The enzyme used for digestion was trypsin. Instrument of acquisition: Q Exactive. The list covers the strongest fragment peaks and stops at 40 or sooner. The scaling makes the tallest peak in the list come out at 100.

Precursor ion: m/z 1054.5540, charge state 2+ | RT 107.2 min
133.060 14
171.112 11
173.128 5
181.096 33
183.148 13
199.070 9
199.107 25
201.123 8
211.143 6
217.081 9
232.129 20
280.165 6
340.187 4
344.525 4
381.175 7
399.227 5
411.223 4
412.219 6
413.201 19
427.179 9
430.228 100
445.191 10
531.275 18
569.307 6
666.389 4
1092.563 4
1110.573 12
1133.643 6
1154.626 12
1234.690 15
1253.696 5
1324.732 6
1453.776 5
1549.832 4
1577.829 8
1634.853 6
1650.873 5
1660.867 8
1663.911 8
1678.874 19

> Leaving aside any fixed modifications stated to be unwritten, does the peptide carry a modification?
Modifications to report: none.

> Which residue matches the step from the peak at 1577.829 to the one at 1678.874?
The two peaks differ by 101.045; this matches threonine (T), residue mass 101.048.

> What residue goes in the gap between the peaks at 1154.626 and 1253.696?
Peak-to-peak difference 99.070; matches valine (V), residue mass 99.068.

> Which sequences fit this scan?
ESIDPIEAVRPAWLTPTVN [99%]

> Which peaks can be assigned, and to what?
430.23 y4
181.10 int. TP-H2O
199.11 int. TP
232.13 y2
1678.87 b15
413.20 y4-NH3
531.28 y5
133.06 y1
183.15 int. PI-CO
1110.57 b10
1154.63 y10
171.11 int. AV
445.19 b4
427.18 b4-H2O
199.07 b2-H2O
217.08 b2
1663.91 y15
1660.87 b15-H2O
201.12 int. SI
1577.83 b14
569.31 y10-NH3(2+)
1324.73 y12
412.22 y4-H2O
211.14 int. PI
1650.87 a15
173.13 int. SI-CO
1453.78 y13
1253.70 y11
411.22 int. PIEA
340.19 int. PIE
1092.56 b10-H2O
1549.83 y14-NH3
666.39 int. PIEAVR

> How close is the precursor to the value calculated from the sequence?
The expected m/z is 1054.5548, making the error -0.7 ppm.

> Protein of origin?
Glycerol-3-phosphate acyltransferase (plsB, P58130, Escherichia coli), residues 488 to 506.